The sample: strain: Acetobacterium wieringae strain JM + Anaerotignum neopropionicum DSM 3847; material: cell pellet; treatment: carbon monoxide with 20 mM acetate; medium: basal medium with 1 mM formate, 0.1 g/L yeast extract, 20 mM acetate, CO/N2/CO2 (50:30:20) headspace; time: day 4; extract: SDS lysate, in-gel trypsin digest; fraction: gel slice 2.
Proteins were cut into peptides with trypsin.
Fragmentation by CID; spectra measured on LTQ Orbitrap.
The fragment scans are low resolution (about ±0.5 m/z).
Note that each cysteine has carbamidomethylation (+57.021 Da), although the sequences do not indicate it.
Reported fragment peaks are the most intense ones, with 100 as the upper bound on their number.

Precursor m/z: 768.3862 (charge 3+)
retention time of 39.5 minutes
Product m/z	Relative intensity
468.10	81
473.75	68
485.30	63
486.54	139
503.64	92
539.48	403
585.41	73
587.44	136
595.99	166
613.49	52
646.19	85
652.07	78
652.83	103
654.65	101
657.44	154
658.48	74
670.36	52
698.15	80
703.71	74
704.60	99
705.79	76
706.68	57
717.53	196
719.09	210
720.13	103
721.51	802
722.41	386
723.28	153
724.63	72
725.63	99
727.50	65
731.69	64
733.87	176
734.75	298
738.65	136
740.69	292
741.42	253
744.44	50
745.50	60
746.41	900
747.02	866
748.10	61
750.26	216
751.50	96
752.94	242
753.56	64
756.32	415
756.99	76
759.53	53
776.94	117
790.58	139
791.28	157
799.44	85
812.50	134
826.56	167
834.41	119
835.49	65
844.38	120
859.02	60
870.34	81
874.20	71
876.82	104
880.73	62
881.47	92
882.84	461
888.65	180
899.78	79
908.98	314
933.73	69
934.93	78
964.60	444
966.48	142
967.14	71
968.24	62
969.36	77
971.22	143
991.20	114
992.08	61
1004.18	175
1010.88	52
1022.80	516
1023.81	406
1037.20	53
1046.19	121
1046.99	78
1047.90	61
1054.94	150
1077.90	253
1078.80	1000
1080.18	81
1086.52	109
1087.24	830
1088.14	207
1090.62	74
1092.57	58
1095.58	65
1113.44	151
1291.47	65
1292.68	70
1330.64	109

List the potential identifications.
AHDRNELVAAINEAFIYDNK
Probability: 99%

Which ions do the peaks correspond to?
b(10)(2+) or y(4) 539.48
b(11)(2+) 595.99
b(12)(2+) 652.83
b(13)(2+) 717.53
y(13)(2+) 734.75
b(14)(2+) 752.94
y(14)(2+) 791.28
y(6) 799.44
b(15)(2+) 826.56
y(7) 870.34
b(16)(2+) 882.84
b(17)(2+) 964.60
b(19)(2+) 1078.80
y(9)-H2O 1095.58
y(9) 1113.44

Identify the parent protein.
D-alanine--D-alanine ligase (ddl, A0ABY6HI54, Acetobacterium wieringae), residues 189 to 208 (not unique: other genes encoding it, 1).